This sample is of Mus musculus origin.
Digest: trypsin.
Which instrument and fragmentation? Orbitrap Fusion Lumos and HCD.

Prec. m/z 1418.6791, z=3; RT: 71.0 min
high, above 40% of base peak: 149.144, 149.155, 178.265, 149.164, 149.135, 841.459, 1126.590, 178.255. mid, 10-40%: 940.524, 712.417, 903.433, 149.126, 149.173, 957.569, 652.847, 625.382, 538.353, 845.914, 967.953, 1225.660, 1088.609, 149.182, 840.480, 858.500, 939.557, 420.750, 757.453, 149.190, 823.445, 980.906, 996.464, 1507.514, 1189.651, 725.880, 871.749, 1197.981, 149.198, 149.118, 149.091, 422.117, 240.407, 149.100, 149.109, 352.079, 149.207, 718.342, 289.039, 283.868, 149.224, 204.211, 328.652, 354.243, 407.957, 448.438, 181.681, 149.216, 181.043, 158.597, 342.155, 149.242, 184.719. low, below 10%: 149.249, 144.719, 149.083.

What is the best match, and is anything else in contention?
(tmtpro)-THTLTVMTDEQEDEGVYTC(cam)VATNEVGEVESSSK(tmtpro) [0.99]

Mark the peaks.
538.353 = y_2; 625.382 = y_3; 712.417 = y_4; 841.459 = y_5; 940.524 = y_6; 1126.590 = y_8; 1225.660 = y_9; 757.453 = b_4; 858.500 = b_5; 957.569 = b_6; 1088.609 = b_7; 1189.651 = b_8; 652.847 = b_9^2; 845.914 = b_12^2; 903.433 = b_13^2; 967.953 = b_14^2; 996.464 = b_15^2; 823.445 = y_5-H2O; 420.750 = b_5-H2O^2; 939.557 = b_6-H2O

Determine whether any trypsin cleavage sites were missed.
Missed sites: 0.